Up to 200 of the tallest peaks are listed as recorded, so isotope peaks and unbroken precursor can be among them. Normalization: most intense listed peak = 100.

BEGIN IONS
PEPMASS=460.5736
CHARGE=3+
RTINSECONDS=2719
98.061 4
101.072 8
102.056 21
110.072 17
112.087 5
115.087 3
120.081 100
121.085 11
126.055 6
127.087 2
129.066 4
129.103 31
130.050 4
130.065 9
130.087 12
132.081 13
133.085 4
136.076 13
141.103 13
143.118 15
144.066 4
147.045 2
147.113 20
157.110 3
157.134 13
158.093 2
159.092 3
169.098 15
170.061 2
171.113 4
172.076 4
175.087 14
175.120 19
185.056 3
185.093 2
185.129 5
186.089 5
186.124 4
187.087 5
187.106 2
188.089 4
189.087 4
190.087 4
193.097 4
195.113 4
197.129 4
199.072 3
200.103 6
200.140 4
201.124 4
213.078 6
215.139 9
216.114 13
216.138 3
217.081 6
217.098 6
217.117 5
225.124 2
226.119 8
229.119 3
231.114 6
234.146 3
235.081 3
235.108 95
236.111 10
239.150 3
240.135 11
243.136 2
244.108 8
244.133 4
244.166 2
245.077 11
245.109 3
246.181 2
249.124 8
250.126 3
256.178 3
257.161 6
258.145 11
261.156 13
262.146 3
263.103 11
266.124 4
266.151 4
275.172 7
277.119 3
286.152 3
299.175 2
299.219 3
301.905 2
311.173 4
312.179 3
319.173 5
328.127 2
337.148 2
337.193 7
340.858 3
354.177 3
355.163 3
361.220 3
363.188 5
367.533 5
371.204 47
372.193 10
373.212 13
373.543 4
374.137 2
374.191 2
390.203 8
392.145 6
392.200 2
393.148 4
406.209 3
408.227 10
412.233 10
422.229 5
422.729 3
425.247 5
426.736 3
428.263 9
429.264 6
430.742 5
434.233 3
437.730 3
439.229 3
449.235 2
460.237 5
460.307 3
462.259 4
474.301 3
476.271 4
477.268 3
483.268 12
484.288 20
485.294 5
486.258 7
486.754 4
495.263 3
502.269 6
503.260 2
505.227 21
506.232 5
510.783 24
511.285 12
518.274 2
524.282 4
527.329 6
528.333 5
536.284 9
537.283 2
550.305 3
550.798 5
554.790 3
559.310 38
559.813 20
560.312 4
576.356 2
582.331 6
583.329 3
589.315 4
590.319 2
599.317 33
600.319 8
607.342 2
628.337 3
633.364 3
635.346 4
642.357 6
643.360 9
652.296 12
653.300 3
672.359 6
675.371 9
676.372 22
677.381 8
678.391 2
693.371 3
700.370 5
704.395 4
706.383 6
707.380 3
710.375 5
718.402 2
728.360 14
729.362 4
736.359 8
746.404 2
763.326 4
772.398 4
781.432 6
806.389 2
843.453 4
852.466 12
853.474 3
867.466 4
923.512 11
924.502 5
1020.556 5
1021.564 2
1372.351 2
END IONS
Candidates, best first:
- DFPPAAAQVAHQK | 99%
Mods: none; Theoretical neutral mass: 1378.6993 Da; Precursor error: -0.3 ppm; Share of listed intensity explained: 40%; Bond coverage: 11 of 12; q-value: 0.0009; Measured neutral mass: 1378.699 Da
Annotation: 147.113 (y1) | 275.172 (y2) | 412.233 (y3) | 483.268 (y4) | 582.331 (y5) | 781.432 (y7) | 852.466 (y8) | 426.736 (y8(2+)) | 923.512 (y9) | 462.259 (y9(2+)) | 1020.556 (y10) | 510.783 (y10(2+)) | 340.858 (y10(3+)) | 559.310 (y11(2+)) | 373.212 (y11(3+)) | 422.229 (y12(3+)) | 263.103 (b2) | 129.103 (y1-H2O) | 130.087 (y1-NH3) | 257.161 (y2-H2O) | 258.145 (y2-NH3) | 693.371 (y6-NH3) | 502.269 (y10-NH3(2+)) | 550.798 (y11-NH3(2+)) | 235.108 (a2) | 240.135 (internal-PAA) | 266.151 (internal-PPA) | 311.173 (internal-PAAA) | 408.227 (internal-PPAAA) | 439.229 (internal-PAAAQ) | 536.284 (internal-PPAAAQ) | 101.072 (imm Q) | 110.072 (imm H) | 120.081 (imm F) | 121.085 (imm F+i) | 236.111 (a2+i) | 373.543 (y11(3+)+i) | 511.285 (y10(2+)+i) | 537.283 (internal-PPAAAQ+i) | 559.813 (y11(2+)+i) | 560.312 (y11(2+)+2i) | 583.329 (y5+i) | 853.474 (y8+i) | 1021.564 (y10+i)

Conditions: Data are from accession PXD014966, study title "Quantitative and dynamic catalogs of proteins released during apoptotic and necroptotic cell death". Taxon: Homo sapiens. Conditions of this sample: time: 7 h; method: label-free. For digestion, trypsin was used. Dissociation method: HCD.